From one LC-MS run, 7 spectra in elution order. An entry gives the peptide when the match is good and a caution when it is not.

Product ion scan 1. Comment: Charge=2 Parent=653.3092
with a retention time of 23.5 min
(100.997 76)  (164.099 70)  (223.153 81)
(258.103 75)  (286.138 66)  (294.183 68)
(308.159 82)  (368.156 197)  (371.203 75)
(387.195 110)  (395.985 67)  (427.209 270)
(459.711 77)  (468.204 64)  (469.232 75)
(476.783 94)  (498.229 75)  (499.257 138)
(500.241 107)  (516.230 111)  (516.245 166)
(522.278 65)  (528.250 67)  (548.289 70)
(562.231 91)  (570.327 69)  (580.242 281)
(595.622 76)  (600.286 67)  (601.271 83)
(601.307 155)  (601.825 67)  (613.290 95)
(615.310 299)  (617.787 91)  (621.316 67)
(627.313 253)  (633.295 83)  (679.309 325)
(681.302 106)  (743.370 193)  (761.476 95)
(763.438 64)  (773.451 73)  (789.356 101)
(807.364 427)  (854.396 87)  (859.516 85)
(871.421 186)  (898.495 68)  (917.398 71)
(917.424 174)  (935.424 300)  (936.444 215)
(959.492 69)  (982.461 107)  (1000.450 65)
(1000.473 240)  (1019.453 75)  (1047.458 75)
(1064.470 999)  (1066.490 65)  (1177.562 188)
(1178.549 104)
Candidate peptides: {"(cam)-ALEQQVEEM(ox)R": "fair"}
Precursor neutral mass: 1304.604 Da
Annotated peaks:
  580.242 y4
  679.309 y5
  807.364 y6
  935.424 y7
  1064.470 y8
  1177.562 y9
  499.257 b4
  627.313 b5
  516.245 y4-CH4SO
  562.231 y4-H2O
  615.310 y5-CH4SO
  743.370 y6-CH4SO
  789.356 y6-H2O
  917.424 y7-H2O
  459.711 y7-NH3^2+
  1000.473 y8-CH4SO
  1047.458 y8-NH3

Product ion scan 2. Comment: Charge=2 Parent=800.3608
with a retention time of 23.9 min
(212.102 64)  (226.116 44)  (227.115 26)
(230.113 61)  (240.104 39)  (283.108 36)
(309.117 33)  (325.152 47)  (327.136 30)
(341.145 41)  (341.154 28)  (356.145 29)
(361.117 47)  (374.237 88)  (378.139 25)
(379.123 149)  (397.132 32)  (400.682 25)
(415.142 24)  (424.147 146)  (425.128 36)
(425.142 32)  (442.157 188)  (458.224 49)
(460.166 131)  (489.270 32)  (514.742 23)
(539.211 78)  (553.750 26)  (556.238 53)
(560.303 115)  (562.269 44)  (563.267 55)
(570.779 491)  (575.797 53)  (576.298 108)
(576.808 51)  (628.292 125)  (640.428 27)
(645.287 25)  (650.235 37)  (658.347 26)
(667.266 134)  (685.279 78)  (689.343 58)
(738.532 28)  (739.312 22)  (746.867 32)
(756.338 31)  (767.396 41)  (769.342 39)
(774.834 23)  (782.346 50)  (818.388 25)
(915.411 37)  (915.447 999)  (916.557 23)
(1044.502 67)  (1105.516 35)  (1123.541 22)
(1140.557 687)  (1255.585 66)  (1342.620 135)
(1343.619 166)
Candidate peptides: {"(cam)-EASDPQPEEADGGLK": "fair"}
Precursor neutral mass: 1598.707 Da
Annotated peaks:
  374.237 y4
  489.270 y5
  560.303 y6
  689.343 y7
  818.388 y8
  915.447 y9
  458.224 y9^2+
  1140.557 y11
  570.779 y11^2+
  1255.585 y12
  628.292 y12^2+
  1342.620 y13
  460.166 b4
  685.279 b6
  782.346 b7
  1123.541 y11-NH3
  562.269 y11-NH3^2+
  327.136 b3-H2O
  442.157 b4-H2O
  539.211 b5-H2O
  667.266 b6-H2O
  230.113 a2
  226.116 PQ internal
  341.145 DPQ internal
  356.145 PEE internal
  1343.619 y13 isotope

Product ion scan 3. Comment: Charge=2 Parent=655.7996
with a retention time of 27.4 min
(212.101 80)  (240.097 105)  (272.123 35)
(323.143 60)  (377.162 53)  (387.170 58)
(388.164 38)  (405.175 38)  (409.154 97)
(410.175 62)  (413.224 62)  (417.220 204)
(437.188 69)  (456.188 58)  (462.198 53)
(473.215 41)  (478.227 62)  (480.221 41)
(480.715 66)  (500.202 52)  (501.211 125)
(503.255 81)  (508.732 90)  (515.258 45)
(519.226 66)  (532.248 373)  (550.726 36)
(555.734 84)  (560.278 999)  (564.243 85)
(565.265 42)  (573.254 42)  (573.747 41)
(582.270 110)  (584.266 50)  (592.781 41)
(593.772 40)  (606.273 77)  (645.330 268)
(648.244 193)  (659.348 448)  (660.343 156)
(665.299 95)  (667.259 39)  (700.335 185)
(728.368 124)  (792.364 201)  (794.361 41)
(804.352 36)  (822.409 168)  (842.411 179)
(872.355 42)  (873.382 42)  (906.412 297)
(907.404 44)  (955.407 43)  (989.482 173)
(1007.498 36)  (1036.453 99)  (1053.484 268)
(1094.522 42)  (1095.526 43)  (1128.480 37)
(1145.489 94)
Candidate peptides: {"(cam)-EAFNM(ox)IDQNR": "speculative", "E(cam)AFNM(ox)IDQNR": "speculative"}
Too few site-determining ions to place the modification firmly.
Precursor neutral mass: 1309.585 Da
Annotated peaks for the first candidate:
  417.220 y3
  532.248 y4
  645.330 y5
  792.364 y6
  906.412 y7
  1053.484 y8
  405.175 b3
  519.226 b4
  728.368 y6-CH4SO
  842.411 y7-CH4SO
  989.482 y8-CH4SO
  1036.453 y8-NH3
  240.097 b2-H2O
  387.170 b3-H2O
  501.211 b4-H2O
  648.244 b5-H2O
  409.154 FNM(ox) internal

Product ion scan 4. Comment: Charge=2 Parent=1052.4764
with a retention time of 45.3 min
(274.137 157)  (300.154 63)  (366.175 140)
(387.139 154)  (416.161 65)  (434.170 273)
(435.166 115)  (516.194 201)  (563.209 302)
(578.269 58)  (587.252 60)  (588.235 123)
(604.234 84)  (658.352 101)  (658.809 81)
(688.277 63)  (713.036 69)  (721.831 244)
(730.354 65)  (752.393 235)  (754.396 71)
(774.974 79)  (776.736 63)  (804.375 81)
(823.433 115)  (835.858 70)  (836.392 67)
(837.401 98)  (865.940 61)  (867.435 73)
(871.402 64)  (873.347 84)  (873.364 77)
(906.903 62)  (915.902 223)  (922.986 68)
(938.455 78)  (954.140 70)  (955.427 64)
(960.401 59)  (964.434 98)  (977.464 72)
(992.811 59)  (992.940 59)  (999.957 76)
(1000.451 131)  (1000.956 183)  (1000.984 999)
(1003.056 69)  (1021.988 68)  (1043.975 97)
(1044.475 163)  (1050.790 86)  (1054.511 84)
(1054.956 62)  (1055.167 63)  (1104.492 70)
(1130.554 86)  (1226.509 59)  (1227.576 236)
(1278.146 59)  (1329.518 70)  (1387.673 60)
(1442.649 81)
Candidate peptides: {"(cam)-HPHDIIDDINSGAVEC(cam)PAS": "speculative", "H(cam)PHDIIDDINSGAVEC(cam)PAS": "speculative"}
Too few site-determining ions to place the modification firmly.
Precursor neutral mass: 2102.938 Da
Annotated peaks for the first candidate:
  274.137 y3
  434.170 y4
  563.209 y5
  1104.492 y11
  906.903 y17^2+
  955.427 y18^2+
  1000.451 b8
  1227.576 b10
  1442.649 b13
  721.831 b13^2+
  915.902 b16^2+
  964.434 b17^2+
  999.957 b18^2+
  416.161 y4-H2O
  752.393 b6-H2O
  1043.975 prec-NH3^2+
  300.154 AVE internal
  366.175 HDI internal
  1044.475 prec-NH3^2+ isotope

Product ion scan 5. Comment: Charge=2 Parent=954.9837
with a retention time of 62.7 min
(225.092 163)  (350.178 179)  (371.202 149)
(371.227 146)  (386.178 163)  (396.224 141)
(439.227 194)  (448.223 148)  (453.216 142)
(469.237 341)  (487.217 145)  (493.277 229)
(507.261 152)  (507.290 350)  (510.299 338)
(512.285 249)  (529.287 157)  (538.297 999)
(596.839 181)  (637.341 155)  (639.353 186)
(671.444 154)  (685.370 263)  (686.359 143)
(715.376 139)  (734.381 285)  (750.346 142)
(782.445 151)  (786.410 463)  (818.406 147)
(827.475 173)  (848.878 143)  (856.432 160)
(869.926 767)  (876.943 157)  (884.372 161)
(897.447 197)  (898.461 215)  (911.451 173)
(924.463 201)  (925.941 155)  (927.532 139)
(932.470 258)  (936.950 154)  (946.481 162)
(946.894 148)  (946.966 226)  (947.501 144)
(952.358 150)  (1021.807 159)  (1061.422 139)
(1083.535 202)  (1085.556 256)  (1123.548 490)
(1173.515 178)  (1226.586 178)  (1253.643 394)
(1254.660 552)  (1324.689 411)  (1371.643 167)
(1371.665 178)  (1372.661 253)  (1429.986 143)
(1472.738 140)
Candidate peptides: {"(cam)-LPNGVFTPDFQEFVNK": "tentative"}
Precursor neutral mass: 1907.953 Da
Annotated peaks:
  507.290 y4
  911.451 y7
  1123.548 y9
  1371.665 y11
  869.926 y15^2+
  439.227 b4
  538.297 b5
  685.370 b6
  786.410 b7
  510.299 a5
  946.481 prec-NH3^2+
  1372.661 y11 isotope

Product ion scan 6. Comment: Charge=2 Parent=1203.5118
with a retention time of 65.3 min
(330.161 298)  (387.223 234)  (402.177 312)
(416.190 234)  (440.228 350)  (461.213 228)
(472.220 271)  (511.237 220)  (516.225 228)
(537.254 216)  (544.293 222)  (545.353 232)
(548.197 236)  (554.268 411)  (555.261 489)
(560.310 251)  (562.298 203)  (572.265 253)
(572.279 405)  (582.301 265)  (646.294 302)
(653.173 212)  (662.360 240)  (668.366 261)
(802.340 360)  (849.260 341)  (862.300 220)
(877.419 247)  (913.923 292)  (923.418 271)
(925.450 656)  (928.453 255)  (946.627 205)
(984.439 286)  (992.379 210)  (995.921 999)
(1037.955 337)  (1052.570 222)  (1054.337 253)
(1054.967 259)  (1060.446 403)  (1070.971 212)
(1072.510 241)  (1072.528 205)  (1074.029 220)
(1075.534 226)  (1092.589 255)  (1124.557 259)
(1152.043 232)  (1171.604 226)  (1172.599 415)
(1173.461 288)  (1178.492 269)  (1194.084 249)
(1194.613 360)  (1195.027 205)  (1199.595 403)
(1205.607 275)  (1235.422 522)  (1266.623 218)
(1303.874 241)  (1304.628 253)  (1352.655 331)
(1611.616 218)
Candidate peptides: {"VWTANPQQFVEDEDDDTFSY": "good"}
Formula: C107H144N24O40
Precursor mass error: +4.9 ppm
From protein: Importin-9 (IPO9, Q96P70)
Protein positions: 377-396
Precursor neutral mass: 2405.009 Da
Annotated peaks:
  862.300 y7
  1235.422 y10
  572.279 b5
  925.450 b8
  1072.528 b9
  1171.604 b10
  440.228 b4-H2O
  554.268 b5-H2O
  555.261 b5-NH3

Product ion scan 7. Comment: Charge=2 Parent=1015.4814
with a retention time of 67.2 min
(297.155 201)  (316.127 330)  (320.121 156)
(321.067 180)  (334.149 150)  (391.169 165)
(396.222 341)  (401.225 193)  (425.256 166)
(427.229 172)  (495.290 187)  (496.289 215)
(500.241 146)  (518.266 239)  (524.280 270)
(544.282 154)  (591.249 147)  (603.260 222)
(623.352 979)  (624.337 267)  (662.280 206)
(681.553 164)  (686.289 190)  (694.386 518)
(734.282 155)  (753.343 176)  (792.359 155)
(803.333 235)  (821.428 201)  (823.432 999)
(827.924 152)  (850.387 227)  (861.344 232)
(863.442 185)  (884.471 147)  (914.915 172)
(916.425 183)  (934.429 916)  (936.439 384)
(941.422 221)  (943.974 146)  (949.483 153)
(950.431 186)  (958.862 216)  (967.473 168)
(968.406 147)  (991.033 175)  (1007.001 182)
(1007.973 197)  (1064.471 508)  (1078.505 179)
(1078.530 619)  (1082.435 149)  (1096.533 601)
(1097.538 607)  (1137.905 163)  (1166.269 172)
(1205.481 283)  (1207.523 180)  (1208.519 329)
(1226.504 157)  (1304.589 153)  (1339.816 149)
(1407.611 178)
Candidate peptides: {"AQPVQVAEGSEPDGFWEAL": "firm"}
Formula: C91H132N22O31
Precursor mass error: +2.6 ppm
From protein: Gelsolin (GSN, P06396)
Protein positions: 627-645
Precursor neutral mass: 2028.948 Da
Annotated peaks:
  518.266 y4
  934.429 y8
  1207.523 y11
  1407.611 y13
  297.155 b3
  396.222 b4
  524.280 b5
  623.352 b6
  694.386 b7
  823.432 b8
  967.473 b10
  1096.533 b11
  500.241 y4-H2O
  916.425 y8-H2O
  949.483 b10-H2O
  1078.505 b11-H2O
  496.289 a5
  320.121 DGF internal
  495.290 PVQVA internal
  624.337 PVQVAE internal
  1097.538 b11 isotope

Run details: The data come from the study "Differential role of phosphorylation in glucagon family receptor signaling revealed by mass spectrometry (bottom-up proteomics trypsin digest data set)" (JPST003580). Sample species: Homo sapiens. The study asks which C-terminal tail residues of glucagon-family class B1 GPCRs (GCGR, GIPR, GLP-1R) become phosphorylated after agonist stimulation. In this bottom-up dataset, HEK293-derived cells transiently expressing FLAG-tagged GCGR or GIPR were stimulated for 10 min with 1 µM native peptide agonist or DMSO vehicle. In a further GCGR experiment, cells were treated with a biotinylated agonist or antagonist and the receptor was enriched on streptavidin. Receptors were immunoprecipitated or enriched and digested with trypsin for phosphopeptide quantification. FreeStyle 293-F lysates; anti-FLAG (or streptavidin) enrichment on AssayMap Bravo; reduction, alkylation, trypsin/Lys-C digest; nanoElute C18 80 min gradient on timsTOF Pro, DDA-PASEF and DIA-PASEF; Mascot search and Skyline quantification. Digestion enzyme: trypsin.